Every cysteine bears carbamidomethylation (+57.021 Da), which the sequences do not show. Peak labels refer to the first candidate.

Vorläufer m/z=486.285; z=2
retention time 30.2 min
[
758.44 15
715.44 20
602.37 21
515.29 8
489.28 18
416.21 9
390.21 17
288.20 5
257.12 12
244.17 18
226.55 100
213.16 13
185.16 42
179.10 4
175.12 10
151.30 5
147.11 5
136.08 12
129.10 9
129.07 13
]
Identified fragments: b2 = 129.07, y1 = 175.12, b3 = 257.12, y4 = 390.21, y5 = 489.28, y6 = 602.37, y7 = 715.44
Possible identities:
  GAQLLVGGTR, almost certain
Mods: none
Elemental formula: C41H74N14O13
Theoretical neutral mass: 970.5560 Da
Matched intensity: 31%
Backbone bonds with an ion: 6 of 9
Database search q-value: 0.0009
From protein: Succinate-semialdehyde dehydrogenase (FOMPIDRAFT_1024502, S8FKC8)
Residues: 395-404
Precursor neutral mass: 970.555 Da
Residues the ladder does not order: G1-A2, G7-T9

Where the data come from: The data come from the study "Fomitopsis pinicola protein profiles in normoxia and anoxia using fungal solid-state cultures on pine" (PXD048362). Sampled organism(s): Fomitopsis pinicola. Cleaved with trypsin. These spectra were measured on Orbitrap Exploris 480.